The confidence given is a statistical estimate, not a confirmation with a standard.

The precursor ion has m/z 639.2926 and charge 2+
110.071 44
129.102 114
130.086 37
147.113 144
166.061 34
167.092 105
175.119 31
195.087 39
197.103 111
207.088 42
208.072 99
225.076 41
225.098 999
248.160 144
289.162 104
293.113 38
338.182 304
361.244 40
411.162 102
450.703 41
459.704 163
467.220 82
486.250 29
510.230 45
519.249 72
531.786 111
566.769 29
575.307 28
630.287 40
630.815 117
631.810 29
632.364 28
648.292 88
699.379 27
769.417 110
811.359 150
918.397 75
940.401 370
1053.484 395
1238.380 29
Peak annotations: imm. H 110.071; y(1) 175.119; a(2) 197.103; b(2)-H2O 207.088; b(2) 225.098; y(2) 289.162; int(EY) 293.113; b(3) 338.182; b(4) 467.220; y(4) 519.249; b(5) 630.287; y(5) 648.292; y(6) 811.359; y(7) 940.401; y(8) 1053.484
First choice: SHIEYETENR - 99%
PTMs: none
Calculated mass: 1276.5684 Da
Precursor mass error: +1.8 ppm
Matched intensity: 62%
Bonds covered: 7 of 9
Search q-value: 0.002
From protein: Elongation factor Tu (tuf, P56003)
Termini: one end was not made by the enzyme

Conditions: Sample conditions: organism: Helicobacter pylori. enzyme=trypsin.